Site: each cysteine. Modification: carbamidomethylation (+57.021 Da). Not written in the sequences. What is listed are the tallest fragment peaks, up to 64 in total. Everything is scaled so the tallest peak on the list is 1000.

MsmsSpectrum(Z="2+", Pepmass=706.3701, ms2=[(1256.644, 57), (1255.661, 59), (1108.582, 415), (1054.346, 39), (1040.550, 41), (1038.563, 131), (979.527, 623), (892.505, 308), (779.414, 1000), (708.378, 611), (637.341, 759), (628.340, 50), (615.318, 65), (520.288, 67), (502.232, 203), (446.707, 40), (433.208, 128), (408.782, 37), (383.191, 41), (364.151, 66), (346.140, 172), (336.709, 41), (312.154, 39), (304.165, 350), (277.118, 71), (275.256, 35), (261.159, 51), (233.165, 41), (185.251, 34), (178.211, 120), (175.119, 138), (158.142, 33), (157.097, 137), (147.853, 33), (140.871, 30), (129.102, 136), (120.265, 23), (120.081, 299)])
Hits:
1) [Carbamyl]-LFESLAAPLHDR - 85%
Mods: carbamylation on the N-terminus
Chemical formula: C63H98N18O19
Theoretical neutral mass: 1410.7256 Da
Precursor error: +0.1 ppm
Matched intensity: 84%
Cleavages seen: 8 of 11
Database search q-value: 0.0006
Measured neutral mass: 1410.726 Da
Residues the ladder does not order: P8-D11
Explained peaks:
immonium F	120.081
a1	129.102
b1	157.097
y1	175.119
int. FE	277.118
b2	304.165
int. FES-H2O	346.140
int. FES	364.151
b3	433.208
b4-H2O	502.232
b5-H2O	615.318
y5	637.341
y6	708.378
y7	779.414
y8	892.505
y9	979.527
y10	1108.582

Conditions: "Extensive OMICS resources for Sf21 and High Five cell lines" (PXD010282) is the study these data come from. Organisms in this study: Spodoptera frugiperda and Trichoplusia ni. The sample: strain: High Five; material: cells; extract: tryptic peptides, high pH reversed-phase prefractionated; method: MaxQuant Andromeda peak list, HCD FTMS. enzyme=trypsin. Fragment peaks have been charge-reduced to 1+ wherever their charge could be determined.